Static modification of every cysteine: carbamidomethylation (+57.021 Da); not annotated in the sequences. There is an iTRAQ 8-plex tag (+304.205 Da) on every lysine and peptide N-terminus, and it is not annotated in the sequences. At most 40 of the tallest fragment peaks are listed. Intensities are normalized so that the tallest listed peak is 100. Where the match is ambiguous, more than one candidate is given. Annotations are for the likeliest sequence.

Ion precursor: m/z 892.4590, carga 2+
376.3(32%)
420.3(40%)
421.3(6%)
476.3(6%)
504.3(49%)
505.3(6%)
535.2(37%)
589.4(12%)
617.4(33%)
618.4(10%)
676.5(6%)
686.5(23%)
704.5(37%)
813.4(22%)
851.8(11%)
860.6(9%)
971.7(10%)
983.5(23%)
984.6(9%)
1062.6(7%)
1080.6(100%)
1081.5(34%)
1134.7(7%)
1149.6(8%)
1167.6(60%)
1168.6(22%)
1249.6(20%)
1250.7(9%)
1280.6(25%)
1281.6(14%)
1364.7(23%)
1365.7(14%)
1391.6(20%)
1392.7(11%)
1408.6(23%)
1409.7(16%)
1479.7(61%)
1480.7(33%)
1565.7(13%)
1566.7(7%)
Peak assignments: y(4) = 420.3; y(5) = 535.2; y(7) = 813.4; y(9) = 983.5; y(10) = 1080.6; y(11) = 1167.6; y(12) = 1280.6; y(13) = 1408.6; b(1) = 376.3; b(2) = 504.3; b(3) = 617.4; b(4) = 704.5; b(7) = 971.7; b(8) = 1134.7; b(9) = 1249.6; b(10) = 1364.7; y(10)-H2O = 1062.6; y(11)-H2O = 1149.6; y(13)-NH3 = 1391.6; b(4)-H2O = 686.5; a(2) = 476.3; a(3) = 589.4; a(4) = 676.5; y(4) 13C = 421.3; b(2) 13C = 505.3; b(3) 13C = 618.4; y(9) 13C = 984.6; y(10) 13C = 1081.5; y(11) 13C = 1168.6; b(9) 13C = 1250.7; y(12) 13C = 1281.6; b(10) 13C = 1365.7; y(13)-NH3 13C = 1392.7; y(13) 13C = 1409.7
Rank 1: AQLSPGIYDDSSAR
Posterior probability: 0.99
Modifications: only the fixed ones
Chemical formula: C69[13C]7H122N21[15N]O27
Theoretical neutral mass: 1782.9055 Da
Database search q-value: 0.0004
Neutral mass: 1782.903 Da
Order not shown by the fragments: G6-I7, S11-R14

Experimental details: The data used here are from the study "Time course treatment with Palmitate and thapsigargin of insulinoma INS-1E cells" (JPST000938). Sample organism: Rattus rattus. Proteins digested, iTRAQ 8-plex labelled, pooled, fractionated by liquid chromatography (fractions each run separately), analysed by LC-MS/MS on LTQ Orbitrap Velos. The sample: material: INS-1E insulinoma cells; strain: INS-1E. Digestion enzyme: trypsin. Measured on LTQ Orbitrap Velos (CID). The fragment scans are low resolution (about ±0.5 m/z).